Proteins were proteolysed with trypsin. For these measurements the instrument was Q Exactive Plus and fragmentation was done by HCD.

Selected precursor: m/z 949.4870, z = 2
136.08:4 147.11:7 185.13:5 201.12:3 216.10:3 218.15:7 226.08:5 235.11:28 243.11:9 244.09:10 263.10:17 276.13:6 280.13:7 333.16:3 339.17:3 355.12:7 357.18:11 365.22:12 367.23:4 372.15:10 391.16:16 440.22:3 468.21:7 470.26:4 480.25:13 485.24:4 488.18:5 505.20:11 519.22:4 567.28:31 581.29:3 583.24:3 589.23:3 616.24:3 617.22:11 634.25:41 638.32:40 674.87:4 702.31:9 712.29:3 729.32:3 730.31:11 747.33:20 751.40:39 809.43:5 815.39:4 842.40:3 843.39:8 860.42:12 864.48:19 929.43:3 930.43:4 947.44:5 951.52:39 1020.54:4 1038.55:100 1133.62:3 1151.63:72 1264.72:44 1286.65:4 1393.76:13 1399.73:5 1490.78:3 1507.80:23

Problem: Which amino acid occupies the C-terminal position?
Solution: K, lysine.

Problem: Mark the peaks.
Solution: 1038.55 (y10), 1151.63 (y11), 1264.72 (y12), 634.25 (b5), 638.32 (y6), 751.40 (y7), 951.52 (y9), 567.28 (y5), 235.11 (a2), 1507.80 (y14), 747.33 (b6), 864.48 (y8), 263.10 (b2), 391.16 (b3), 480.25 (y4), 1393.76 (y13), 365.22 (y3), 860.42 (b7), 730.31 (b6-NH3), 357.18 (int NEL), 617.22 (b5-NH3), 505.20 (b4), 244.09 (int NE), 372.15 (int QNE), 243.11 (int QN), 843.39 (b7-NH3), 147.11 (y1), 218.15 (y2), 276.13 (int FQ), 809.43 (y15-H2O 2+), 226.08 (int NE-H2O), 488.18 (b4-NH3), 947.44 (b8), 185.13 (int LA), 930.43 (b8-NH3), 485.24 (int QNEL), 519.22 (int FQNE), 470.26 (int NELL), 1020.54 (y10-H2O), 1133.62 (y11-H2O), 616.24 (b5-H2O), 339.17 (int NEL-H2O), 729.32 (b6-H2O), 929.43 (b8-H2O), 1490.78 (y14-NH3), 216.10 (int NE-CO), 201.12 (y2-NH3), 842.40 (b7-H2O)

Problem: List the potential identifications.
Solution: {"DFQNELLSSILASDFAK": "almost certain, 99%"}

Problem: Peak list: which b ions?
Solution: b2, b3, b4, b5, b6, b7 and b8.

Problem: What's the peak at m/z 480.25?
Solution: m/z 480.25 corresponds to y4, i.e. the last 4 residues (DFAK), charge 1+.

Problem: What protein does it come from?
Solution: Putative tRNA pseudouridine synthase Pus10 (Pus10, Q9VPK7), residues 81 to 97.